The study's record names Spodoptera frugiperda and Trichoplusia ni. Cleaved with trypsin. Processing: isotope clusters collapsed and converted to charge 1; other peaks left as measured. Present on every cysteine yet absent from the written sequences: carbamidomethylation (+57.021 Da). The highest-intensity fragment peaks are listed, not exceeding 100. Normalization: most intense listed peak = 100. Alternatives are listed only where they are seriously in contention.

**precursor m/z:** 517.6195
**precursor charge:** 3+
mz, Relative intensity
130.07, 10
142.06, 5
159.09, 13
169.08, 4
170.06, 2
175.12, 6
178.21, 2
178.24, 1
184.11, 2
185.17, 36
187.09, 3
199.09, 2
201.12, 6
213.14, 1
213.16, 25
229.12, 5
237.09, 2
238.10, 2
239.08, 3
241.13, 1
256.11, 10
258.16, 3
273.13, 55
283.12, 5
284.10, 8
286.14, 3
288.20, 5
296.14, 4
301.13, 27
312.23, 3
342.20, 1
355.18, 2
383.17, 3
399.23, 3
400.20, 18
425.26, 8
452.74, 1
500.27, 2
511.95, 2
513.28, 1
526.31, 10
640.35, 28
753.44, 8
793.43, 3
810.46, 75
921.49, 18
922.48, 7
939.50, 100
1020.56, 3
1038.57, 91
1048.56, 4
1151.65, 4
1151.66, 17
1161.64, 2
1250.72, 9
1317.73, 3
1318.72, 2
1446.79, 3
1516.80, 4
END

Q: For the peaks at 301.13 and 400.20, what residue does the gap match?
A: For a gap of 99.07, the match is valine (V), with residue mass 99.07.

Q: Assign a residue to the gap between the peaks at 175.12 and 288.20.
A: Delta = 113.08; match: leucine or isoleucine (L/I) (residue mass 113.08).

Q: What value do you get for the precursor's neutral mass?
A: 1549.837 Da, from (m/z − 1.00728) × 3.

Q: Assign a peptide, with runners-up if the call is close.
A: NWVIVEGLNTHLR
Estimated confidence: secure, 98%

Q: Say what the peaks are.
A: 159.09 is Imm-W, 175.12 is y1, 185.17 is internal VI-CO, 201.12 is internal VE-CO, 213.16 is internal VI, 229.12 is internal VE, 273.13 is a2, 283.12 is b2-H2O, 284.10 is b2-NH3, 288.20 is y2, 301.13 is b2, 312.23 is internal VIV, 342.20 is internal IVE, 383.17 is b3-NH3, 399.23 is internal IVEG, 400.20 is b3, 425.26 is y3, 511.95 is parent-NH3+++, 513.28 is b4, 526.31 is y4, 640.35 is y5, 753.44 is y6, 793.43 is y7-NH3, 810.46 is y7, 921.49 is y8-H2O, 922.48 is y8-NH3, 939.50 is y8, 1020.56 is y9-H2O, 1038.57 is y9, 1151.66 is y10, 1250.72 is y11

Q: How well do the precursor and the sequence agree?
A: m/z calculated: 517.6194. Resulting error: +0.1 ppm.

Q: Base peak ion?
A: mz=939.50; ion=y8; description=the last 8 residues (EGLNTHLR), charge 1+

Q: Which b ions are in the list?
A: b2, b3 and b4.